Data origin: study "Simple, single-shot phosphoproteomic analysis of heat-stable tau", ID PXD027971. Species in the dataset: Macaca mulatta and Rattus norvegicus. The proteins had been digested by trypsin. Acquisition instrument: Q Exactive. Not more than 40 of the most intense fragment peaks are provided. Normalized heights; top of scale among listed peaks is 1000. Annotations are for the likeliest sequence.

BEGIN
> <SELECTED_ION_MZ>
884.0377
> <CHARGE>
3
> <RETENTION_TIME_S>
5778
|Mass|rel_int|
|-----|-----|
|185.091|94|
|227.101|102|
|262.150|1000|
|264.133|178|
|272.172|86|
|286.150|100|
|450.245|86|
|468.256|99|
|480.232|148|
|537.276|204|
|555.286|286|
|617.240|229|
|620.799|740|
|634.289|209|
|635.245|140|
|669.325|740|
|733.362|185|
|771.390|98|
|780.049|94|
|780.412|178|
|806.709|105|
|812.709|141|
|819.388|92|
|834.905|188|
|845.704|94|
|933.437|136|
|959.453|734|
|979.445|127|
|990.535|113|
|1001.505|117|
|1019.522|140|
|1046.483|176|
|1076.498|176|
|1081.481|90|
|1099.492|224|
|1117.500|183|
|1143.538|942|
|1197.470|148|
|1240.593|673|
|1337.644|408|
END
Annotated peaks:
- y2 +SR, 262.150
- y5 +WAD, 634.289
- y6 +V, 733.362
- y8 +PE, 959.453
- y8^2, 480.232
- y9 +S, 1046.483
- y10 +P, 1143.538
- y11 +P, 1240.593
- y11^2, 620.799
- y12 +P, 1337.644
- y12^2, 669.325
- b2 +ER, 286.150
- b4-18, 468.256
- b5-98, 555.286
- b5-18, 635.245
- internal-PS, 185.091
- internal-PE, 227.101
Suggested sequence: ERSLS[+79.9663]PKS[+79.9663]TS[+79.9663]PPPSPEVWADSR, about even, 45%; or ERS[+79.9663]LSPKS[+79.9663]TS[+79.9663]PPPSPEVWADSR, less likely, 15%; or ERS[+79.9663]LS[+79.9663]PKSTS[+79.9663]PPPSPEVWADSR, less likely, 10%; or ERSLS[+79.9663]PKST[+79.9663]S[+79.9663]PPPSPEVWADSR, less likely, 5%
Measured neutral mass: 2649.091 Da